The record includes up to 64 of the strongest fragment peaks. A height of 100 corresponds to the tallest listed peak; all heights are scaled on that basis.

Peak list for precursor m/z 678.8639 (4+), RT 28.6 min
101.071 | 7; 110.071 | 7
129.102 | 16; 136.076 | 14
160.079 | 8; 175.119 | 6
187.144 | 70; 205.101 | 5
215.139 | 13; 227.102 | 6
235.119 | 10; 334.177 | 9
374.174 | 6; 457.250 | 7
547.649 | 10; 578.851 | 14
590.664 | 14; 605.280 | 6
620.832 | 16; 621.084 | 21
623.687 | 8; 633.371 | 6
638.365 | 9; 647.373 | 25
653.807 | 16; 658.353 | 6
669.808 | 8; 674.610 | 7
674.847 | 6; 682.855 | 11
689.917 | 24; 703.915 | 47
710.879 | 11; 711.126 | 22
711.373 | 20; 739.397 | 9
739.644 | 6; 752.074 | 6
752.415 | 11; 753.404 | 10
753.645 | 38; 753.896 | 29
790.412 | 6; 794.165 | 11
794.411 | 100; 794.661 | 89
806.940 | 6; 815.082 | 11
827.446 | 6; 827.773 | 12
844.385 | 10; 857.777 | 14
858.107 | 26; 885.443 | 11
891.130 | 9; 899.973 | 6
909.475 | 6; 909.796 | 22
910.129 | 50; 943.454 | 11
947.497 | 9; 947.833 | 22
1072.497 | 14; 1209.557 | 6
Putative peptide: RQLRPVSIANGTIPHEVYSEFGGGK - 0.90
Formula: C120H190N36O36
Calculated monoisotopic mass: 2711.4143 Da
Explained intensity: 21%
Backbone bonds with an ion: 6 of 24
Taxon: Akkermansia muciniphila
Residues whose order the peaks leave open: R1-T12, Y18-K25
Assignments: 101.071: Q immonium | 110.071: H immonium | 129.102: y1-H2O+ | 136.076: Y immonium | 547.649: b15+++ | 590.664: b16+++ | 605.280: y11++ | 623.687: b17+++ | 638.365: b12-H2O++ | 647.373: b12++ | 653.807: y12++ | 674.610: p-NH3++++ | 703.915: b13++ | 844.385: y8+ | 943.454: y9+ | 1072.497: y10+ | 1209.557: y11+

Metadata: Species of origin: Akkermansia muciniphila ATCC BAA-835. The sample: strain: MucT (ATCC BAA-835); material: cells; medium: basal medium; treatment: vehicle control; time: 12 h. The protease used was trypsin. Setup: Orbitrap Exploris 480, HCD.